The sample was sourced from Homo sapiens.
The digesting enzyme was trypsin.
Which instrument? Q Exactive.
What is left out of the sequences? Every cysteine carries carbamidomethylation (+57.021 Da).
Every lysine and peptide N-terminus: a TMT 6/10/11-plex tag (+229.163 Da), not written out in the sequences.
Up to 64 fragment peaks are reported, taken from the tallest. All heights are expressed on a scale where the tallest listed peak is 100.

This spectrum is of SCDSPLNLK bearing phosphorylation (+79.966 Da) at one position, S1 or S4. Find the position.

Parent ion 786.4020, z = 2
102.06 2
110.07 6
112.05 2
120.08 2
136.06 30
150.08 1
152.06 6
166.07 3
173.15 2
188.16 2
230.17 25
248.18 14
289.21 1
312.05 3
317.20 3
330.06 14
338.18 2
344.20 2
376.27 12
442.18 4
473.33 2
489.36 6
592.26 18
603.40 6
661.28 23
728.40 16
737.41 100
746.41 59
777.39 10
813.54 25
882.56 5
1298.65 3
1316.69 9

The assignment to S4 agrees with b1 at 317.20 and b3 at 592.26, while the assignment to S1 does not. S4 is the site: SCDS(+79.97)PLNLK.

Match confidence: secure, 99%
Labelled peaks: 230.17 (tag ion); 289.21 (a1); 317.20 (b1); 376.27 (y1); 489.36 (y2); 592.26 (b3); 603.40 (y3); 661.28 (b4-H3PO4); 737.41 (p-H3PO4++); 777.39 (p-H2O++); 813.54 (y5); 882.56 (y6-H3PO4)